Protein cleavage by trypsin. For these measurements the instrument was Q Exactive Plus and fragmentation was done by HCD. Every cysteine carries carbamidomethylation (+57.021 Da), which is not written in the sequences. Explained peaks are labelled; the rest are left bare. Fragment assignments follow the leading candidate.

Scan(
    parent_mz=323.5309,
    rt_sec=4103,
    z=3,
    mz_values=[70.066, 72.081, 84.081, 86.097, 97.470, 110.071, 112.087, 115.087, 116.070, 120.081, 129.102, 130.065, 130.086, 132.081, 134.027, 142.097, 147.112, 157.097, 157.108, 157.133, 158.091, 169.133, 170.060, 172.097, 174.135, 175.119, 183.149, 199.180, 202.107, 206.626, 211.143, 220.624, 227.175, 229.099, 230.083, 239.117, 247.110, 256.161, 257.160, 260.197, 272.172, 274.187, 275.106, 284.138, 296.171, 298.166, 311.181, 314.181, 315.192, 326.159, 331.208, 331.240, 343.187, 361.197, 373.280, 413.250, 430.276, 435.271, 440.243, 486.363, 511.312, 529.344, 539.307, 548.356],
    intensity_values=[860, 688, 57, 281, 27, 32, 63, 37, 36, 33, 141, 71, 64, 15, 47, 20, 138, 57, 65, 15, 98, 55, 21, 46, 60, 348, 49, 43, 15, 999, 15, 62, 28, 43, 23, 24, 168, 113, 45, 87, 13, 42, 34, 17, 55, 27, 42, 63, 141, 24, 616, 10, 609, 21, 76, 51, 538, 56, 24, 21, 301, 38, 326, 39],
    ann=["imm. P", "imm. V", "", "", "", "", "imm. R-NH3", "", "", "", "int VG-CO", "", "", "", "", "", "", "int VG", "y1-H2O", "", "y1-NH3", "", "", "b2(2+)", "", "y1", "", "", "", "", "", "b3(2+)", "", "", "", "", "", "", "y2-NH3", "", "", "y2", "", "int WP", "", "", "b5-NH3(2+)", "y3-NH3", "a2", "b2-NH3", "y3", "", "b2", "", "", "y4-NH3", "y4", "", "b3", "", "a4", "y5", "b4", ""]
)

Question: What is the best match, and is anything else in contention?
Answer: RWPVVGVR, near certain, 99%

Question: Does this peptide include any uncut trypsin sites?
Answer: The enzyme failed to cut after R1, giving a count of 1.